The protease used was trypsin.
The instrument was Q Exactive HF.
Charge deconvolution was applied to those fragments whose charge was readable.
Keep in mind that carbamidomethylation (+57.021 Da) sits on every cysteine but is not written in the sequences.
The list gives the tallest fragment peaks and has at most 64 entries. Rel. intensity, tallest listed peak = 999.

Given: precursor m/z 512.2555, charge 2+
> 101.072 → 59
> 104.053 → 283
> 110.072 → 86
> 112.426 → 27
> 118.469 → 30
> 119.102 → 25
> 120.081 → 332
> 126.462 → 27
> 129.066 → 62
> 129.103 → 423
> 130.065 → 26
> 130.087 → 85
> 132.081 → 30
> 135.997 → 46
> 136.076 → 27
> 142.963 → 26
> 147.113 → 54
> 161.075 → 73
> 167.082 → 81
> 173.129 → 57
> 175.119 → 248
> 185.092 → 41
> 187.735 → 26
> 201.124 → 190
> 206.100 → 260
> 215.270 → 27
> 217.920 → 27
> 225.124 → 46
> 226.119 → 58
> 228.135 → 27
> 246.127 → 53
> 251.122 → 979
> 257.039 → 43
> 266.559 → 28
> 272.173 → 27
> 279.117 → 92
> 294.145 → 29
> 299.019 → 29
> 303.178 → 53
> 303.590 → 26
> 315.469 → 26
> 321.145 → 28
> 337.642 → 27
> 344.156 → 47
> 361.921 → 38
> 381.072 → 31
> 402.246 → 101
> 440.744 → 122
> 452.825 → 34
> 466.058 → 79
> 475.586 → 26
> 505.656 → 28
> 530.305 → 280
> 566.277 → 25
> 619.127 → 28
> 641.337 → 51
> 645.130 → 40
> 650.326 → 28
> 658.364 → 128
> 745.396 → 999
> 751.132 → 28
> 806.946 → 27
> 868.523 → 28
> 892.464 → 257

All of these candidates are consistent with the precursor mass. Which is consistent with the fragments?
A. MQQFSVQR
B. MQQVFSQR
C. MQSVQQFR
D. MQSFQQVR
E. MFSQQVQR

Best fit: E
Matched b and y ions stand at 4 for A, 3 for B, 2 for C, 4 for D and 8 for E.

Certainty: very strong
Fragment matches:
101.072: immonium Q
104.053: immonium M
120.081: immonium F
175.119: y1
228.135: internal-QV
251.122: a2
279.117: b2
303.178: y2
344.156: internal-SQQ
402.246: y3
530.305: y4
641.337: y5-NH3
658.364: y5
745.396: y6
892.464: y7